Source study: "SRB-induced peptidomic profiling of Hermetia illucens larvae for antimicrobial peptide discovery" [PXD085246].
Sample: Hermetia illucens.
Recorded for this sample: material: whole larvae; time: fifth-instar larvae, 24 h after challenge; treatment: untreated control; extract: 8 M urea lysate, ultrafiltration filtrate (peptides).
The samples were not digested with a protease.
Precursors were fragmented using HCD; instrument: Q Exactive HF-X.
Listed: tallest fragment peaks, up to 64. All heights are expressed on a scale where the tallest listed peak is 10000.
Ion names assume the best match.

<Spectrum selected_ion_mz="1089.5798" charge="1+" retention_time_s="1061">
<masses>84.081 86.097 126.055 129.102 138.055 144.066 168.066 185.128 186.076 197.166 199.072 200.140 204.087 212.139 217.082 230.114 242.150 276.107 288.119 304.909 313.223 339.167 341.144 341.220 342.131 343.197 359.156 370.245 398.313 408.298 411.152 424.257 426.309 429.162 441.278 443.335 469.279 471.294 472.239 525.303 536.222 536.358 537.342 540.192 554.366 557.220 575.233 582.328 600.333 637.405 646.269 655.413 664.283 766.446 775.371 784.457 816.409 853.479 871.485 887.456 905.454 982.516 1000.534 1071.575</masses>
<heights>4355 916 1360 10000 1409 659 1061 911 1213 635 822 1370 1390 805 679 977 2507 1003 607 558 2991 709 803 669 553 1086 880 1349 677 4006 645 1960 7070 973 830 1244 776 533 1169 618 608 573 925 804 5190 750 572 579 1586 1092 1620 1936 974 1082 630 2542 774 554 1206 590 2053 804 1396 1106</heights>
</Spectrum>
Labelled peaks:
* 536.222 = y5
* 664.283 = y6
* 905.454 = y8
* 185.128 = b2
* 313.223 = b3
* 426.309 = b4
* 554.366 = b5
* 655.413 = b6
* 784.457 = b7
* 871.485 = b8
* 1000.534 = b9
* 288.119 = y3-18
* 646.269 = y6-18
* 887.456 = y8-18
* 536.358 = b5-18
* 537.342 = b5-17
* 637.405 = b6-18
* 766.446 = b7-18
* 853.479 = b8-18
* 982.516 = b9-18
* 398.313 = a4
* 1071.575 = precursor-18
* 341.144 = int(QTE-18)
* 343.197 = int(LQT)
* 359.156 = int(QTE)
* 370.245 = int(KLQ)
* 471.294 = int(KLQT)
* 472.239 = int(LQTE)
* 84.081 = imm. K-17
* 86.097 = imm. L/I
Leading candidate: LAKLQTESEA - 99%
Modifications: none
Chemical formula: C46H80N12O18
Theoretical neutral mass: 1088.5714 Da
Precursor error: +1.1 ppm
Share of listed intensity explained: 51%
Species: Hermetia illucens
Neutral mass: 1088.573 Da
Order not fixed by the main ion series: L1-A2